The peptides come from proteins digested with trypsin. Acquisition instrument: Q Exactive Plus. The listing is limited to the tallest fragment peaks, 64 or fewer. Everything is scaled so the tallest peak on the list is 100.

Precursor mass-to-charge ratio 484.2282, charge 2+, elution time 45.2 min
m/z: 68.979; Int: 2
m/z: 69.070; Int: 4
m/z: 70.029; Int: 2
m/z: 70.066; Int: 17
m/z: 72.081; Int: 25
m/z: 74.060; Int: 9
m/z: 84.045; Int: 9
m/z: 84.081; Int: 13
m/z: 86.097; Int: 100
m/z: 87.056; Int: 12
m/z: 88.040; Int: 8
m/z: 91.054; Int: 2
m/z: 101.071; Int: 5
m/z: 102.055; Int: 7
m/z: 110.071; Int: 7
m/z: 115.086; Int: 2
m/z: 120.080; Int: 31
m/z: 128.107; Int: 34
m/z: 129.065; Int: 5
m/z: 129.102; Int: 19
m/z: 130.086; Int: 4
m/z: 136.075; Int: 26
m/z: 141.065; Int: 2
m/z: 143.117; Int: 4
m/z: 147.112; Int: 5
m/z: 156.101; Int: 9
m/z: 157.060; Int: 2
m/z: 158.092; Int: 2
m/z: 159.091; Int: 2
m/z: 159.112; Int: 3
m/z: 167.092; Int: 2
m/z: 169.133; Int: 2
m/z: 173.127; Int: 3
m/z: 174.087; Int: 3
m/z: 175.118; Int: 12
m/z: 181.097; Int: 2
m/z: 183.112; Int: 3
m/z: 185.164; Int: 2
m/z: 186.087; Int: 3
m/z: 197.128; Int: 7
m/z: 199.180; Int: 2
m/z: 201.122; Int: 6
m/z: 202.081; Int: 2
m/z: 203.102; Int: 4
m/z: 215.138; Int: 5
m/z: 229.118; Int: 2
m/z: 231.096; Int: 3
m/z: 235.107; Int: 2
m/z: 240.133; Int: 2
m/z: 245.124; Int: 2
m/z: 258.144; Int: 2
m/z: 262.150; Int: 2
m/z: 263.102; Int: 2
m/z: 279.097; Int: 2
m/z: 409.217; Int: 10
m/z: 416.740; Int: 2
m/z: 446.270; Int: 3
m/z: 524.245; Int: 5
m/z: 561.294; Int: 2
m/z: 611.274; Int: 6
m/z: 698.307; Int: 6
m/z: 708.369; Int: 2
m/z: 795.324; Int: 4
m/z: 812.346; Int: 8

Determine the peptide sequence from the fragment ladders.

For the precursor at m/z 484.2282 in charge state 2+, the neutral mass is 966.442 Da.

y series (read from the C-terminus; start 19.018, water plus a proton):
y1 175.118: +156.100 = R
y2 262.150: +87.032 = S
y3 409.217: +147.067 = F
y4 524.245: +115.028 = D
y5 611.274: +87.029 = S
y6 698.307: +87.033 = S
y7 812.346: +114.039 = N
Remainder from the last y ion to MH+: 155.10 = L/I with the terminal +42.01

matched_peptide = [Acetyl]-INSSDFSR; calculated_mass = 966.441 Da. These steps cannot tell L from I.

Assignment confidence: very strong, 99%
Labelled peaks:
imm L/I	86.097
a1	128.107
imm F	120.080
y1	175.118
imm N	87.056
y3	409.217
b1	156.101
y7	812.346
imm D	88.040
y6	698.307
y5	611.274
y4	524.245
y7-NH3	795.324
int NS-CO	174.087
int NS	202.081
y1-NH3	158.092
y2-NH3	245.124
y2	262.150
int FS	235.107
int DF	263.102